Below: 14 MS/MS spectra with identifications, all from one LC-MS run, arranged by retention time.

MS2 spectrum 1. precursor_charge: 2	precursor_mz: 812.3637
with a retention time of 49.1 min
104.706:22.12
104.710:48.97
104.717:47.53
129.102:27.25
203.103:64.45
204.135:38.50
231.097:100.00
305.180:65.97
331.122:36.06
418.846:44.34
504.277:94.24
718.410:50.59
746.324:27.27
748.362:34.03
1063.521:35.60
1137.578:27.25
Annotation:
204.14  y2
305.18  y3
504.28  y5
718.41  y7
1063.52  y10
231.10  b2
129.10  y1-18
203.10  a2
331.12  TND internal
Hits:
- TETNDC[Carbamidomethyl]GQTIAQTGK - 0.90
Theoretical neutral mass: 1622.7206 Da
Share of listed intensity explained: 67%

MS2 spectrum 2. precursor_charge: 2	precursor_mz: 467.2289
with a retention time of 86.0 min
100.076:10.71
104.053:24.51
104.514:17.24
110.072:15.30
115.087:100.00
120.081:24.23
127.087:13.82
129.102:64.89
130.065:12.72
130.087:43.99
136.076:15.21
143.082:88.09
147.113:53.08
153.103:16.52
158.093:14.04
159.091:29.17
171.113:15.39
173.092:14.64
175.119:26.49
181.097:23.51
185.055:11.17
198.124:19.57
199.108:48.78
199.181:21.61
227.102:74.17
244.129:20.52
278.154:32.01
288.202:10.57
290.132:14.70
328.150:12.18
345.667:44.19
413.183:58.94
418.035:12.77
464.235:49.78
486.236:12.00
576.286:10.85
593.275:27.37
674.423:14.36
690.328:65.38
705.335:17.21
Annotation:
147.11  y1
278.15  y2
464.24  y3
593.28  y4
690.33  y5
345.67  y5^2
143.08  b2
244.13  b3
129.10  y1-18
130.09  y1-17
115.09  a2
171.11  TP-28 internal
173.09  AT internal
181.10  TP-18 internal
199.11  TP internal
227.10  PE internal
328.15  TPE internal
413.18  PEW internal
104.05  immonium M
159.09  immonium W
Hits:
- AATPEWMK - 0.99
Theoretical neutral mass: 932.4426 Da
Share of listed intensity explained: 74%

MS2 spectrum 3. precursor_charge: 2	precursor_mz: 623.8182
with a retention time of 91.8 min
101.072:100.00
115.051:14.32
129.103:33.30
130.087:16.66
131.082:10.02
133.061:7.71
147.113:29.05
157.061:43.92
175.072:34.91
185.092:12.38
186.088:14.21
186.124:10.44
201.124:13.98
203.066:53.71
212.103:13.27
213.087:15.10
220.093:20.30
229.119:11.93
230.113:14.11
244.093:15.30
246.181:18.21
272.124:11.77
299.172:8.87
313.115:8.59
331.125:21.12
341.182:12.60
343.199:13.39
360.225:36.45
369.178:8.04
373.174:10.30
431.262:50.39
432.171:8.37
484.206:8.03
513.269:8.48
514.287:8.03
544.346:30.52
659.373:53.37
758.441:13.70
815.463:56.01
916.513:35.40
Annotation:
147.11  y1
246.18  y2
360.23  y3
431.26  y4
544.35  y5
659.37  y6
758.44  y7
815.46  y8
916.51  y9
203.07  b2
331.13  b3
432.17  b4
129.10  y1-18
130.09  y1-17
343.20  y3-17
313.12  b3-18
175.07  a2
186.09  AN internal
201.12  DI-28 internal
212.10  QT-18 internal
229.12  DI internal
230.11  QT internal
244.09  DQ internal
272.12  GVD internal
299.17  IAN internal
373.17  TGVD internal
101.07  immonium Q
Hits:
- SDQTGVDIANVK - 0.99
Theoretical neutral mass: 1245.6201 Da
Share of listed intensity explained: 80%

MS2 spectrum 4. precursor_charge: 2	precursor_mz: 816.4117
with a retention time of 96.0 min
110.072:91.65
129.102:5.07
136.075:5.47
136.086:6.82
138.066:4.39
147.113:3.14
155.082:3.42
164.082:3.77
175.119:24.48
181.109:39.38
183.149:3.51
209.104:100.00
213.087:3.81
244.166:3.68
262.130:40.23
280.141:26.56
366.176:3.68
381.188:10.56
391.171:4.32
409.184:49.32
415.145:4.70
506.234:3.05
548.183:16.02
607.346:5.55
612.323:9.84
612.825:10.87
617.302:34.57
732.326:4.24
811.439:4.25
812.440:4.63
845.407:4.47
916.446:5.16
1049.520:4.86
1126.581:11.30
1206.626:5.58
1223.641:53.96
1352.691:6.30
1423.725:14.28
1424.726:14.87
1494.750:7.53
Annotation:
175.12  y1
617.30  y6
732.33  y7
845.41  y8
916.45  y9
1126.58  y11
1223.64  y12
612.32  y12^2
1352.69  y13
1423.73  y14
1494.75  y15
209.10  b2
280.14  b3
409.18  b4
506.23  b5
1206.63  y12-17
262.13  b3-18
391.17  b4-18
181.11  a2
381.19  a4
607.35  PPLALD internal
110.07  immonium H
612.83  y12^2 M+1
1424.73  y14 M+1
Hits:
- HAAEPPLALDGQAADR - 0.99
Theoretical neutral mass: 1630.8063 Da
Share of listed intensity explained: 88%

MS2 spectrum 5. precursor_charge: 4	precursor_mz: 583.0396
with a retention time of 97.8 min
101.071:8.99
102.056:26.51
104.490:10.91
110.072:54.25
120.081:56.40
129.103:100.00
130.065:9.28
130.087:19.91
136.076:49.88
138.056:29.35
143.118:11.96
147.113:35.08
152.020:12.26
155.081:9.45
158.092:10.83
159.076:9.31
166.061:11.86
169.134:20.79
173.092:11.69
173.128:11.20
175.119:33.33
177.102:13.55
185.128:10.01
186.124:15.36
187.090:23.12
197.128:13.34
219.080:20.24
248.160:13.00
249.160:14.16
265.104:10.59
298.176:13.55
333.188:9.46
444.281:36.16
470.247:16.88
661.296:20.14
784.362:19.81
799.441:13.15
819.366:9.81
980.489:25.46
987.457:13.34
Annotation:
175.12  y1
333.19  y3
470.25  y4
661.30  b5
819.37  b7
158.09  y1-17
102.06  immonium E
110.07  immonium H
136.08  immonium Y
Hits:
- YREPDASIVERPAM[Oxidation]LDHASR - 0.90
Theoretical neutral mass: 2328.1281 Da
Share of listed intensity explained: 27%

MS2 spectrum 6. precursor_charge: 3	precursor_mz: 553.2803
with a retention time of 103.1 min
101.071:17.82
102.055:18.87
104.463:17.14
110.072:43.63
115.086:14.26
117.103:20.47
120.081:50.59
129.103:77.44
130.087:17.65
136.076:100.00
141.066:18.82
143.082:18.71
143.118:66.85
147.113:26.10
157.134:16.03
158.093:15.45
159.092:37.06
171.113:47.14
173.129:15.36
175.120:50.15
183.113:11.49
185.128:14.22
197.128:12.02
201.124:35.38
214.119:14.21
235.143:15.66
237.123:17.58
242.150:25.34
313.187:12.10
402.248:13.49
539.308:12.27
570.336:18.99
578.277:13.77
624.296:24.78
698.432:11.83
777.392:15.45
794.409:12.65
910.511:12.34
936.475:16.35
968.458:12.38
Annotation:
175.12  y1
402.25  y4
539.31  y5
968.46  y9
242.15  b3
158.09  y1-17
101.07  a2
102.06  immonium E
110.07  immonium H
136.08  immonium Y
Hits:
- AGLTYLAANDEHGVAR - 0.90
Theoretical neutral mass: 1656.8220 Da
Share of listed intensity explained: 31%

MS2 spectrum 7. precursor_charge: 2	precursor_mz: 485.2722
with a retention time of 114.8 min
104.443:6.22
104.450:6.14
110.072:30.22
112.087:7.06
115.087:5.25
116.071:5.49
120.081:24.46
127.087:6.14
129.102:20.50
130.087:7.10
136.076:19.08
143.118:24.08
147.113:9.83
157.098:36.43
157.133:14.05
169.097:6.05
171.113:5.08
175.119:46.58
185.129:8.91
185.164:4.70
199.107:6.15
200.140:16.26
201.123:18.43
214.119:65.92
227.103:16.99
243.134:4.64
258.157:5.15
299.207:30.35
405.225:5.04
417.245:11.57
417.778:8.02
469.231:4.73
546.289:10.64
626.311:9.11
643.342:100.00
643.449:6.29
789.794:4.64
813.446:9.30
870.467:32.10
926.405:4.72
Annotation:
175.12  y1
417.25  y3
546.29  y4
643.34  y5
813.45  y7
870.47  y8
157.10  b2
214.12  b3
626.31  y5-17
129.10  a2
143.12  GL-28 internal
171.11  GL internal
199.11  PE-28 internal
227.10  PE internal
243.13  EL internal
469.23  PELE internal
112.09  immonium R-17
Hits:
- VGGLPELER - 0.99
Theoretical neutral mass: 968.5291 Da
Share of listed intensity explained: 62%

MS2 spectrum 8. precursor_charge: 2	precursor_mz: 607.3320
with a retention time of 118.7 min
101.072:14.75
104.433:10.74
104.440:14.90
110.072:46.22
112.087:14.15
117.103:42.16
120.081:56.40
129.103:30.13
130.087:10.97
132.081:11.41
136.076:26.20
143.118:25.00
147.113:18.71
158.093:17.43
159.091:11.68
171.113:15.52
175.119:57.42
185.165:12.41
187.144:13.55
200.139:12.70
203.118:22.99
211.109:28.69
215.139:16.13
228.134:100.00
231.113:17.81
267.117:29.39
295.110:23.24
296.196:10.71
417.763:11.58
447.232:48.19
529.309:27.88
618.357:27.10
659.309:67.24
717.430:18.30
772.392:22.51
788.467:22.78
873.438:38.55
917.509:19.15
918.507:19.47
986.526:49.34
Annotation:
175.12  y1
447.23  y4
659.31  y6
772.39  y7
873.44  y8
986.53  y9
228.13  b2
158.09  y1-17
211.11  b2-17
200.14  a2
187.14  IT-28 internal
215.14  IT internal
101.07  immonium Q
112.09  immonium R-17
Hits:
- VQITLPDGSQR - 0.99
Theoretical neutral mass: 1212.6463 Da
Share of listed intensity explained: 46%

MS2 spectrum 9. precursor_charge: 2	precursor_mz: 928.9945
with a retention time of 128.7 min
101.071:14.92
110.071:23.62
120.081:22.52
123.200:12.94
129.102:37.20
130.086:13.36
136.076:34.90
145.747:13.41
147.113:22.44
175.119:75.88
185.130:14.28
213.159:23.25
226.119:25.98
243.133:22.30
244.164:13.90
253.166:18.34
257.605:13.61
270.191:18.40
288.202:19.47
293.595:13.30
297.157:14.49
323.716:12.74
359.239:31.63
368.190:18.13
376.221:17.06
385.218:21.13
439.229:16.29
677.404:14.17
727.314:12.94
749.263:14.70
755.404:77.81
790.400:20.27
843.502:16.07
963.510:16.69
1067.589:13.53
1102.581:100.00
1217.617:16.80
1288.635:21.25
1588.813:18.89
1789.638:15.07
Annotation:
175.12  y1
359.24  y3
790.40  y7
1102.58  y10
1217.62  y11
1288.64  y12
270.19  b2
385.22  b3
755.40  b7
1067.59  b10
253.17  b2-17
368.19  b3-17
439.23  b4-17
185.13  AL internal
243.13  EL internal
101.07  immonium Q
Hits:
- LRDALADAQISQSELAR - 0.99
Theoretical neutral mass: 1855.9752 Da
Share of listed intensity explained: 53%

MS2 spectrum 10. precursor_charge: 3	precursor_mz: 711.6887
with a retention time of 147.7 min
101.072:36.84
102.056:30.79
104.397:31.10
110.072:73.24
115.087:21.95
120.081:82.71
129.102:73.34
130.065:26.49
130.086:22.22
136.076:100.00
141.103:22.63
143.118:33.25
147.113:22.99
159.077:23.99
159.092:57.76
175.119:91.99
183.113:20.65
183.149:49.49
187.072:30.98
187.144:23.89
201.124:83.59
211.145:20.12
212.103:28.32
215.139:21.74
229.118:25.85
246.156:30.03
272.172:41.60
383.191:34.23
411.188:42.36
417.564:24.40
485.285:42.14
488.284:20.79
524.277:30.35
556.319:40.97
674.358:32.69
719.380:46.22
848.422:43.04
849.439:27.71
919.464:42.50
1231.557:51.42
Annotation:
175.12  y1
272.17  y2
485.29  y4
556.32  y5
719.38  y6
848.42  y7
919.46  y8
212.10  b2-18
524.28  b5-18
101.07  a1
102.06  immonium E
136.08  immonium Y
Hits:
- QTIAQGALSDTQAEYAVNPR - 0.90
Theoretical neutral mass: 2132.0498 Da
Share of listed intensity explained: 36%

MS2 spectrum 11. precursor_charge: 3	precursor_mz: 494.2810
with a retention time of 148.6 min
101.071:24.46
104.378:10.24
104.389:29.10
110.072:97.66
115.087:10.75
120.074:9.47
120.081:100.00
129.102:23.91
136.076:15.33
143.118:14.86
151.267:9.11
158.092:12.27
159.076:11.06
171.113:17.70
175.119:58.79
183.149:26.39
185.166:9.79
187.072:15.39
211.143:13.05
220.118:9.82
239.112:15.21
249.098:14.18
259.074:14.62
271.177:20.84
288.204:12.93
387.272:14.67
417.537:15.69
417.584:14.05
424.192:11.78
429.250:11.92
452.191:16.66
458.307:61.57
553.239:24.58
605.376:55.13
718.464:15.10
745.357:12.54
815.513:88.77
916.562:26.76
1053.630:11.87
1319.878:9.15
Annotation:
175.12  y1
288.20  y2
387.27  y3
458.31  y4
605.38  y5
718.46  y6
815.51  y7
916.56  y8
1053.63  y9
171.11  b2
158.09  y1-17
271.18  y2-17
745.36  b7-18
143.12  a2
159.08  GE-28 internal
183.15  PL-28 internal
187.07  GE internal
211.14  PL internal
239.11  HT internal
429.25  PLFA internal
452.19  GEQH internal
101.07  immonium Q
110.07  immonium H
120.08  immonium F
Hits:
- IGEQHTPLFAVIR - 0.99
Theoretical neutral mass: 1479.8198 Da
Share of listed intensity explained: 77%

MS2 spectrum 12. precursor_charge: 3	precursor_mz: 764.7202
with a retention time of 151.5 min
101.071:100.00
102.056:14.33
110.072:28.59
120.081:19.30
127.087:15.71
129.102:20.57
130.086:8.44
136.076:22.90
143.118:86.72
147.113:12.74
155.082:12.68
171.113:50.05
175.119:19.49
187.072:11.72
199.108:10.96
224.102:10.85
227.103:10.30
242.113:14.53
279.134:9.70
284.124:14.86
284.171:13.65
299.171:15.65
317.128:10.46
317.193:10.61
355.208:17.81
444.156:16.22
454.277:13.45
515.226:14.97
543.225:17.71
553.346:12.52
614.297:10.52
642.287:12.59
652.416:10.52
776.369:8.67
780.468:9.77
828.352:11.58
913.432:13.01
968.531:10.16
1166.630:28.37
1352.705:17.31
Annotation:
147.11  y1
284.17  y2
355.21  y3
454.28  y4
553.35  y5
652.42  y6
780.47  y7
968.53  y9
1166.63  y11
1352.71  y13
171.11  b2
299.17  b3
129.10  y1-18
130.09  y1-17
143.12  a2
187.07  EG internal
199.11  PT internal
227.10  PE internal
284.12  PEG internal
317.13  GC[Carbamidomethyl]V internal
444.16  PEGC[Carbamidomethyl] internal
515.23  PTGMQ internal
543.23  PEGC[Carbamidomethyl]V internal
614.30  PTGMQV internal
642.29  PEGC[Carbamidomethyl]VV internal
101.07  immonium Q
102.06  immonium E
110.07  immonium H
Hits:
- GIQPEGC[Carbamidomethyl]VVGEPTGMQVVVAHK - 0.99
Theoretical neutral mass: 2291.1402 Da
Share of listed intensity explained: 78%

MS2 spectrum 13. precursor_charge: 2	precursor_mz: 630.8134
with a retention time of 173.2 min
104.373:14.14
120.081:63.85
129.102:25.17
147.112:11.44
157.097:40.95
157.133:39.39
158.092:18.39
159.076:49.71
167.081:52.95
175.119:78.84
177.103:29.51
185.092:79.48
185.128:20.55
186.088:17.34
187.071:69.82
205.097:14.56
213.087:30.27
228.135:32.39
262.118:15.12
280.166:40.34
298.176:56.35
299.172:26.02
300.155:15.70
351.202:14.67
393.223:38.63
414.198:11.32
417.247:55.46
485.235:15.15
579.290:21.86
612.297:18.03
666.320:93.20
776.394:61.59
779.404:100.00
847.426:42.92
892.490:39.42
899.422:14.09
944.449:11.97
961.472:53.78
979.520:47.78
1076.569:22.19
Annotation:
175.12  y1
417.25  y3
776.39  y6
847.43  y7
961.47  y8
187.07  b2
300.16  b3
414.20  b4
485.24  b5
158.09  y1-17
612.30  y5-17
944.45  y8-17
159.08  a2
299.17  ALN internal
120.08  immonium F
Hits:
- DALNAFPDIER - 0.99
Theoretical neutral mass: 1259.6146 Da
Share of listed intensity explained: 39%
Apparently also in the isolation window: IAPSILSADFAR, charge 2, m/z 630.85; its peaks: b2 185.13, y3 393.22, y5 579.29, y6 666.32, y7 779.40, y8 892.49, y9 979.52, y10 1076.57

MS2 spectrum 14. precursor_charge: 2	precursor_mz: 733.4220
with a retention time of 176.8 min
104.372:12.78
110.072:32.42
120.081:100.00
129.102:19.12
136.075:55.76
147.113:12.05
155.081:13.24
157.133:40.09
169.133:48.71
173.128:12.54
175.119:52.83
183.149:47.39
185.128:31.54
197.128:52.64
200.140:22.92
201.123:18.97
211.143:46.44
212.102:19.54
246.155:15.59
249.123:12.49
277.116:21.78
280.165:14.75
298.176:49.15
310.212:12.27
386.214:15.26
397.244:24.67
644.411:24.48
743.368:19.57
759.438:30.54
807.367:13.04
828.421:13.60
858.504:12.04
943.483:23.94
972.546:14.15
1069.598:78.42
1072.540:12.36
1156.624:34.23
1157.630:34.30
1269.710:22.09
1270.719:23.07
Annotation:
175.12  y1
246.16  y2
644.41  y6
759.44  y7
858.50  y8
972.55  y9
1069.60  y10
1156.62  y11
1269.71  y12
197.13  b2
310.21  b3
397.24  b4
169.13  a2
280.17  PLS-18 internal
298.18  PLS internal
1157.63  y11 M+1
1270.72  y12 M+1
Hits:
- VPLSPNVDATILAR - 0.99
Theoretical neutral mass: 1464.8300 Da
Share of listed intensity explained: 47%

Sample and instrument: The sample was sourced from Bordetella bronchiseptica. The sample: material: cells; medium: Stainer-Scholte medium. The proteins had been digested by trypsin. Recorded on Q Exactive.